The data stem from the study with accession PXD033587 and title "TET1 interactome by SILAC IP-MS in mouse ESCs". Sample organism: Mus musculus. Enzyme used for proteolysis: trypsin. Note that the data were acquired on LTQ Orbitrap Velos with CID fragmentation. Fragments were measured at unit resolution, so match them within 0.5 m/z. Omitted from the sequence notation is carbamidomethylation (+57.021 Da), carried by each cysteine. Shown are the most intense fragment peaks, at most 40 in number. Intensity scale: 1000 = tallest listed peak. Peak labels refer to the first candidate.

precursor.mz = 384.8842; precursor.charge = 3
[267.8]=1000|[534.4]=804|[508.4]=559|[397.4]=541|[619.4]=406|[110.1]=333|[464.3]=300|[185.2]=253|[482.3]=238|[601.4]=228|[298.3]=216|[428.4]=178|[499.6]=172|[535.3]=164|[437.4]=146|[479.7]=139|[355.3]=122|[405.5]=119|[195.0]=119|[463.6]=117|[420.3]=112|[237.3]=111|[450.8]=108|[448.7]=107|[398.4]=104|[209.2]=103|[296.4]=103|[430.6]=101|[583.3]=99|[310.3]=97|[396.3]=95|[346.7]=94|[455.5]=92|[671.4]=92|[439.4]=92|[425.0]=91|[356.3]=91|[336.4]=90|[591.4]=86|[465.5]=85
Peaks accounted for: 267.8: y4(2+) | 534.4: y4 | 508.4: y9(2+) | 397.4: y3 | 619.4: b6 | 110.1: immonium H | 185.2: y1 | 482.3: b5 | 601.4: b6-H2O | 298.3: y2 | 428.4: b8(2+) | 535.3: y4+i | 479.7: y8(2+) | 195.0: b2 | 398.4: y3+i | 310.3: b6(2+) | 671.4: y5 | 336.4: y5(2+)
Shortlist:
* HGSVTHHVLR(+10.01) [confident, 99%]
Mods: a heavy SILAC label on R10; Monoisotopic mass: 1151.6187 Da; Error: +10.4 ppm; Bond coverage: 7 of 9; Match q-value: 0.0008; From protein: Probable helicase senataxin (Setx, A2AKX3); Organism: Mus musculus; Residues whose order the peaks leave open: S3-T5